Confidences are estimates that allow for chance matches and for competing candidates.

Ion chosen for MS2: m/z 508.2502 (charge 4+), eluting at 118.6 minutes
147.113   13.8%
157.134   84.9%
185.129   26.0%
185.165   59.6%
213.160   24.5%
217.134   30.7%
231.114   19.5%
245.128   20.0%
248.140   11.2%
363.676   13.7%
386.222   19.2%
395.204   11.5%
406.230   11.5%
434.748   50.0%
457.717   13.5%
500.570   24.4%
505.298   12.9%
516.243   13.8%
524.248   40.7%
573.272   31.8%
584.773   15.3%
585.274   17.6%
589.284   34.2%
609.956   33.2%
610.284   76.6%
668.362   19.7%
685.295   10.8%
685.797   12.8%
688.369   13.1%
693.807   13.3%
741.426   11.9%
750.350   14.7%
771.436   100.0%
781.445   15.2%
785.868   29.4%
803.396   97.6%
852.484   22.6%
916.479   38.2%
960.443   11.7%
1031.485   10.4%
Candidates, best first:
1. AIQFALW[Dioxidation]HAYAHGHYGR, 0.90
Share of listed intensity explained: 37% | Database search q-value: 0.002 | Protein match: Tripeptidyl-peptidase 2 (TppII, Q9V6K1) | Species: Drosophila melanogaster | Neutral mass: 2028.972 Da | Residues the ladder does not order: A1-I2, Y10-A11, G13-H14, Y15-R17
Identified fragments: 157.134 is a2, 185.129 is b2, 363.676 is y6^2+, 395.204 is y3, 500.570 is y12^3+, 516.243 is y9^2+, 524.248 is y13^3+, 573.272 is y14^3+, 584.773 is y10^2+, 585.274 is y10^2+ iso1, 589.284 is y5, 685.295 is y11-17^2+, 685.797 is y11-17^2+ iso1, 693.807 is y11^2+, 750.350 is y12^2+, 785.868 is y13^2+, 960.443 is y8, 1031.485 is y9

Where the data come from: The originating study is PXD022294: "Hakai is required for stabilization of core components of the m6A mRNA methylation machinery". The sample derives from Drosophila melanogaster. The sample: strain: S2R+; material: cells; genotype: control knockdown (lacZ dsRNA). The proteins were cleaved with trypsin. Instrument and fragmentation method: Q Exactive Plus, HCD.